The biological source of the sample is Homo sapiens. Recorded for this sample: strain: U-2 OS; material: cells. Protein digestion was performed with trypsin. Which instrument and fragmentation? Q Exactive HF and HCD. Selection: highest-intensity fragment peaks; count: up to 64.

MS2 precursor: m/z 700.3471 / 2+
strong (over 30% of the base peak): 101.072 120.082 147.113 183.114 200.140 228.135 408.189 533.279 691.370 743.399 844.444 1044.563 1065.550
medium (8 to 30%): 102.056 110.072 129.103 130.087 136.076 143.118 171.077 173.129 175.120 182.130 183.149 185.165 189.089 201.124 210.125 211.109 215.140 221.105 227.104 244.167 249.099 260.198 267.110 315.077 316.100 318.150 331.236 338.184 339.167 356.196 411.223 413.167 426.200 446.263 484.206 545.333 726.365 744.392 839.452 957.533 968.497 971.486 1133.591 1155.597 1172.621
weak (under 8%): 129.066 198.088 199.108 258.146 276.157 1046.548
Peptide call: EHSSWDLVGLEK [99%]
Mods: none | Calculated monoisotopic mass: 1398.6779 Da | Share of listed intensity explained: 20% | Bond coverage: 6 of 11 | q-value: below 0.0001 | Source protein: Receptor-type tyrosine-protein phosphatase F (PTPRF, P10586) | Location: 665-676 | Stretches of unproven order: E1-H2, S4-L7, G9-L10
Fragment matches: a1+ at 102.056 | imm H at 110.072 | y1-H2O+ at 129.103 | y1-NH3+ at 130.087 | y1+ at 147.113 | b2-H2O+ at 249.099 | y2-H2O+ at 258.146 | b2+ at 267.110 | y2+ at 276.157 | y4+ at 446.263 | y5+ at 545.333 | y9+ at 1046.548 | y10+ at 1133.591
Likely also present: TSFPEDTVITYK, charge 2, m/z 700.85; its peaks: b2+ at 189.089 | y3+ at 411.223 | y7+ at 839.452 | y8+ at 968.497 | y9+ at 1065.550